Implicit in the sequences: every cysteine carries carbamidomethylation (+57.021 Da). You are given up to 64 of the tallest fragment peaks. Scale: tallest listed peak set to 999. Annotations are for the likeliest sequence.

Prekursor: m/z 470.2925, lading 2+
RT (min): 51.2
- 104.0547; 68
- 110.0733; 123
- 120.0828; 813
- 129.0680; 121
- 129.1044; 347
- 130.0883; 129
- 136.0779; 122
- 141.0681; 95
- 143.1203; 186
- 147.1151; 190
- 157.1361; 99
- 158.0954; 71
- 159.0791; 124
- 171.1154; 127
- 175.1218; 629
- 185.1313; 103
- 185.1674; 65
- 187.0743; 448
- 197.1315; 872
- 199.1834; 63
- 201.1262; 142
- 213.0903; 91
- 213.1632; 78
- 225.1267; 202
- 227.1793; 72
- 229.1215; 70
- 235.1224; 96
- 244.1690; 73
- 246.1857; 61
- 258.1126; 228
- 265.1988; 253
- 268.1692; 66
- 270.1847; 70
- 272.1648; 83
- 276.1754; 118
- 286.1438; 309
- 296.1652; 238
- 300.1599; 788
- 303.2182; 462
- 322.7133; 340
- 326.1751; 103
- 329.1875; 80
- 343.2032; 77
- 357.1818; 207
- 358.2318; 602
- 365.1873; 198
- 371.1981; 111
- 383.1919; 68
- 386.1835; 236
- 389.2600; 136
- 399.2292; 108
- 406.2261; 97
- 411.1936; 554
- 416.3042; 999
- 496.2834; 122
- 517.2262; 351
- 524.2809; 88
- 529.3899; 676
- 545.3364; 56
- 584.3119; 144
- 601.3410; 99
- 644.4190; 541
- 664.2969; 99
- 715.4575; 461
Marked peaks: 175.1218 (y1), 303.2182 (y2), 416.3042 (y3), 529.3899 (y4), 265.1988 (y4^2), 644.4190 (y5), 322.7133 (y5^2), 715.4575 (y6), 358.2318 (y6^2), 225.1267 (b2), 296.1652 (b3), 411.1936 (b4), 524.2809 (b5), 158.0954 (y1-NH3), 197.1315 (a2), 268.1692 (a3), 496.2834 (a5), 157.1361 (int(IA-CO)), 159.0791 (int(AD-CO)), 185.1313 (int(IA)), 187.0743 (int(AD)), 199.1834 (int(IL-CO)), 201.1262 (int(DI-CO)), 227.1793 (int(IL)), 229.1215 (int(DI)), 300.1599 (int(IAD))
Proposed peptides: {"(pyro)-EIADILKR": 0.75}
Observed mass: 938.570 Da

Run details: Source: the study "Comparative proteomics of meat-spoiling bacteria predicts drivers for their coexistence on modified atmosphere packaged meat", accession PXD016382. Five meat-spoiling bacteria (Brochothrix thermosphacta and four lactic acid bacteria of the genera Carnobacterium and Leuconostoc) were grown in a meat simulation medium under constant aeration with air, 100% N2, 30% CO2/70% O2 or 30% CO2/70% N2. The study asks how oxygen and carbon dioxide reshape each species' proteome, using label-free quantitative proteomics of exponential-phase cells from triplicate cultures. Conditions of this sample: material: bacterial cells; medium: meat simulation medium; time: exponential growth phase. The proteins underwent trypsin digestion. The peptide ions were fragmented by HCD; the mass spectrometer was Q Exactive HF-X.